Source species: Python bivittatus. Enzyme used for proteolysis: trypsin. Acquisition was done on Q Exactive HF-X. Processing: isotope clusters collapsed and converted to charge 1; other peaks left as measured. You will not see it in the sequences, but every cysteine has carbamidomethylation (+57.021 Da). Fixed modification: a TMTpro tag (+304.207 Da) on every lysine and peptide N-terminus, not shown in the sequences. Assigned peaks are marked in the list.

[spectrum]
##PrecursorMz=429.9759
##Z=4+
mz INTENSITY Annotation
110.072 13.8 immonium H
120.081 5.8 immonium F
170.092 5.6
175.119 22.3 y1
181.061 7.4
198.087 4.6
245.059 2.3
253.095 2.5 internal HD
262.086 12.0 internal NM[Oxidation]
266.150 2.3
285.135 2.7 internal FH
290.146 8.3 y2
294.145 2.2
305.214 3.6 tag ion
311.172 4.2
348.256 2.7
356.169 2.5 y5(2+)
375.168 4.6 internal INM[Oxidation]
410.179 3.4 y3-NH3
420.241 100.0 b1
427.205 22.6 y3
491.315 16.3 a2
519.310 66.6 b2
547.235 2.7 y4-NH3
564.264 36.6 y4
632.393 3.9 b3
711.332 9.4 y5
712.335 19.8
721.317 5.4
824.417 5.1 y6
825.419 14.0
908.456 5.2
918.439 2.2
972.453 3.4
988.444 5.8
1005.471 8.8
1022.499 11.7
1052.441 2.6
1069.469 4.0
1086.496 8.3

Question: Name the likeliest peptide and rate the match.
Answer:
1) DVINM[Oxidation]LFHHDR (confidence 0.99)

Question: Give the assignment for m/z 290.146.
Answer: m/z 290.146 is due to y2, that is, the last 2 residues (DR), charge 1+.